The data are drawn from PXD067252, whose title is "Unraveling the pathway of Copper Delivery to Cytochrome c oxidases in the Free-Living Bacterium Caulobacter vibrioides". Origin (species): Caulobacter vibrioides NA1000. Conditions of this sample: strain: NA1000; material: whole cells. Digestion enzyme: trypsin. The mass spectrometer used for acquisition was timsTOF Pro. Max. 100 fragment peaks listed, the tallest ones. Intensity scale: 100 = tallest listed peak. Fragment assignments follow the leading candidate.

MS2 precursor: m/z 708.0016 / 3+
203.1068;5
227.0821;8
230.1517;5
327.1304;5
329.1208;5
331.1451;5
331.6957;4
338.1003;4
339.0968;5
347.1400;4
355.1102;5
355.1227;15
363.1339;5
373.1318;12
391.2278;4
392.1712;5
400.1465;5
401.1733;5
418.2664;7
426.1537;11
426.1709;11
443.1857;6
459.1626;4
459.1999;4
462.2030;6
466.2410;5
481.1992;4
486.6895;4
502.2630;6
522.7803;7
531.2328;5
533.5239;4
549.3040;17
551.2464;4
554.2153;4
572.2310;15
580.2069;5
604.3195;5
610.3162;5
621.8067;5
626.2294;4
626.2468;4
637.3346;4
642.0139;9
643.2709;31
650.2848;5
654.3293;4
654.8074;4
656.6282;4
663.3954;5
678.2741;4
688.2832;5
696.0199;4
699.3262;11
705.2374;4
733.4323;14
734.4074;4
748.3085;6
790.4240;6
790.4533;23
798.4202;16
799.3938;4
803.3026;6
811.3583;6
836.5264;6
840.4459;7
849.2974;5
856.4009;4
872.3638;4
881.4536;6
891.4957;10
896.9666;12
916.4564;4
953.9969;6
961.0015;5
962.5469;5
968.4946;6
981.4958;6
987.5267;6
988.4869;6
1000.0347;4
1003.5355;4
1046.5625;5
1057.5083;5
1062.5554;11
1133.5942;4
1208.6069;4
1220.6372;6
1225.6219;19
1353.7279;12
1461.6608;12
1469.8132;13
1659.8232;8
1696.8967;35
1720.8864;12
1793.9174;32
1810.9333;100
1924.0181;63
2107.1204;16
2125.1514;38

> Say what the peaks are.
y4 418.2664; y5 +M 549.3040; y6++ +L 331.6957; y7 +A 733.4323; y8 +G 790.4533; y9 +T 891.4957; y11 +GN 1062.5554; y12 +A 1133.5942; y13 +S 1220.6372; b3 +ENE 373.1318; b5 +AQ 572.2310; b6 +A 643.2709; b7 +C[Carbamidomethyl] 803.3026; y10-H2O 987.5267; y11-H2O++ 522.7803; b3-H2O 355.1227; b4-H2O 426.1537; b5-H2O 554.2153; b6-NH3 626.2468; internal AC[Carbamidomethyl]V 331.1451; internal C[Carbamidomethyl]VS 347.1400; internal NEAQ 443.1857; internal QAC[Carbamidomethyl]V 459.1999

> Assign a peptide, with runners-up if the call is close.
1. ENEAQAC[Carbamidomethyl]VSAGNTGALMAISK, almost certain, 99%
Likely co-fragmented peptide: SLINTEIKPFTAQAYKDGK/3 at m/z 708.71, with y5 610.3162; y9 981.4958; y11 1225.6219; y15 1696.8967; y16 1810.9333; y17 1924.0181